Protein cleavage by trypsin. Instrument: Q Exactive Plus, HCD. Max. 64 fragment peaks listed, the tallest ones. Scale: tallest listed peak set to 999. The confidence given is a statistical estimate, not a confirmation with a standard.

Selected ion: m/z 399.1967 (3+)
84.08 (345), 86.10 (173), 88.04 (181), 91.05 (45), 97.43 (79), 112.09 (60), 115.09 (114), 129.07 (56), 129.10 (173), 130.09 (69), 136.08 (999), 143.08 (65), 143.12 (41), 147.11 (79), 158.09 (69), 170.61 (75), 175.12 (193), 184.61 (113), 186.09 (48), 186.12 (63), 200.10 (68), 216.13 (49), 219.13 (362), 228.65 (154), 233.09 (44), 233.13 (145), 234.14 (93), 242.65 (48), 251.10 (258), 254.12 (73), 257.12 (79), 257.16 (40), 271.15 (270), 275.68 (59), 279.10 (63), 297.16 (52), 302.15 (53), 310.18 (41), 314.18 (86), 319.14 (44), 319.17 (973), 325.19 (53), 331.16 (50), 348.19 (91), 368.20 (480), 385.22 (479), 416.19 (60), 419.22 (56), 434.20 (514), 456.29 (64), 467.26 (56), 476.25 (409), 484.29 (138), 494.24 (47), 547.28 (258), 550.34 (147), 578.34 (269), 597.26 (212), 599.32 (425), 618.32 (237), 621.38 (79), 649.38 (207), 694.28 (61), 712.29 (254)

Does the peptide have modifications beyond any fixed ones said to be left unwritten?
No modifications to list.

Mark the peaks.
84.08: immonium K-NH3, 88.04: immonium D, 112.09: immonium R-NH3, 136.08: immonium Y, 158.09: y1-NH3, 175.12: y1, 186.09: int. GQ, 186.12: b2, 200.10: int. QA, 242.65: b5 2+, 251.10: int. DY-CO, 257.12: int. GQA, 279.10: int. DY, 297.16: b3-NH3, 302.15: y3-NH3, 314.18: b3, 319.17: y3, 385.22: b4, 416.19: y4-H2O, 434.20: y4, 456.29: a5, 467.26: b5-NH3, 484.29: b5, 597.26: y5, 599.32: b6, 694.28: y6-H2O, 712.29: y6

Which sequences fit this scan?
KGQAVDYDGSR
Confidence: firm, 99%
Close rivals: none in contention
Probably mixed in: NRPPLAAGANSK (3+, m/z 399.22): 147.11: y1, 234.14: y2, 271.15: b2, 348.19: y3, 368.20: b3, 419.22: y4, 476.25: y5, 547.28: y6, 578.34: b5, 618.32: y7, 649.38: b6